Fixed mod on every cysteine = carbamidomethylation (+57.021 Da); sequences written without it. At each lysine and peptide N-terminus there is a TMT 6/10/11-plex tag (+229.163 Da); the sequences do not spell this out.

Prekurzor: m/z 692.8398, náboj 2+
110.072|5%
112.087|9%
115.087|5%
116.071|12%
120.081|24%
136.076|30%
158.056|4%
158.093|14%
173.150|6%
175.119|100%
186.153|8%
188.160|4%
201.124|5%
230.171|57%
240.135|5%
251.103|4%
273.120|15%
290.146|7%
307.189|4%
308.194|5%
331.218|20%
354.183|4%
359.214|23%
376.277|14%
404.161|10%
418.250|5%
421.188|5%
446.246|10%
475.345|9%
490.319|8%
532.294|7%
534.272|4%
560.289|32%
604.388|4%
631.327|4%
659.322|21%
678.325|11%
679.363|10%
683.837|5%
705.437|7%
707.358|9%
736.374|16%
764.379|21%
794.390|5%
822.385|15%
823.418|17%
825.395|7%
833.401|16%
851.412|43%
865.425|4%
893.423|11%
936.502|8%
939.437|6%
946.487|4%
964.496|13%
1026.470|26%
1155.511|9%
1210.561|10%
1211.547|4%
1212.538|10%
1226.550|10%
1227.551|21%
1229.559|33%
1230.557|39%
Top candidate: ESNFGSLMDR
How sure: near certain
Mods: only the fixed ones
Chemical formula: C55[13C]4H94N15[15N]O20S
Calculated mass: 1383.6656 Da
Matched intensity: 62%
Bonds covered: 9 of 9
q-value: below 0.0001
Protein match: J domain-containing protein CG6693 (CG6693, Q9VGR7)
Protein positions: 238-247
Neutral mass: 1383.665 Da
Annotation: y1 +R 175.119; y2 +D 290.146; y3 +M 421.188; y4 +L 534.272; y6 +GS 678.325; y7 +F 825.395; y8 +N 939.437; y9 +S 1026.470; b1 +E 359.214; b2 +S 446.246; b3 +N 560.289; b4 +F 707.358; b5 +G 764.379; b6 +S 851.412; b7 +L 964.496; b9 +MD 1210.561; y1-NH3 158.093; y2-NH3 273.120; y3-NH3 404.161; b6-H2O 833.401; b7-H2O 946.487; a1 331.218; a2 418.250; a3 532.294; a4 679.363; a6 823.418; a7 936.502; prec-H2O^2 683.837; int SL 201.124; imm(R-NH3) 112.087; imm(F) 120.081; cleaved tag 230.171

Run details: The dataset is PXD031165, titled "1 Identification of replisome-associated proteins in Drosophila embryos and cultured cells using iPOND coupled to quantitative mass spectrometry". The biological material was derived from Drosophila melanogaster. The sample: extract: iPOND streptavidin pull-down of EdU-labelled nascent chromatin; multiplexed conditions: EdU pulse and thymidine chase replicates. The digestion used trypsin. The fragments were produced by HCD.